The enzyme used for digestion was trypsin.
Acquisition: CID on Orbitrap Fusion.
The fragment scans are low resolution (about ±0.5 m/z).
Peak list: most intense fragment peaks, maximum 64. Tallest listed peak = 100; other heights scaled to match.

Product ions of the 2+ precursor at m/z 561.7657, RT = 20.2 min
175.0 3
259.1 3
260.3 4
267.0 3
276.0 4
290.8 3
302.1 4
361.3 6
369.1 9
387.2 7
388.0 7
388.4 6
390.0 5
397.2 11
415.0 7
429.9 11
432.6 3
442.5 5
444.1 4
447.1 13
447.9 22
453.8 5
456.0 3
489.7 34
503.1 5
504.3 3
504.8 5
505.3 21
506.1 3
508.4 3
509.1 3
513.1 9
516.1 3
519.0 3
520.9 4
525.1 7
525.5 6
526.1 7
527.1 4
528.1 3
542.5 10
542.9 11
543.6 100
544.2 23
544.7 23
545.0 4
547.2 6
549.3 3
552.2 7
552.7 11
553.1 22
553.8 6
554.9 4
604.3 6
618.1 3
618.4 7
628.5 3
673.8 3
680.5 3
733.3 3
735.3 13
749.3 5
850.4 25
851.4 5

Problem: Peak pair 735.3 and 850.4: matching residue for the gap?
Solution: The residue matching the gap of 115.1 is aspartate (D), residue mass 115.0.

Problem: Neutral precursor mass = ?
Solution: Applying (m/z − 1.00728) × 2 yields 1121.517 Da.

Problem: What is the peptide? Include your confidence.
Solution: SGKDMVDNTR
Estimated probability: 0.99
Other possibilities: none

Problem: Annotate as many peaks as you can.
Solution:
ion	m/z
y1+	175.0
y2+	276.0
y4+	505.3
y5+	604.3
y6+	735.3
y7+	850.4
y8++	489.7
b6+	618.4
b7+	733.3
precursor-H2O++	552.7
y4+ isotope	506.1
y7+ isotope	851.4

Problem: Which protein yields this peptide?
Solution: Prostaglandin E synthase 2 (C24_LOCUS24223, A0A5S9YBA4), residues 286 to 295; it is shared, with other genes numbering 2.

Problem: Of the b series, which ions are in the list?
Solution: b6 and b7.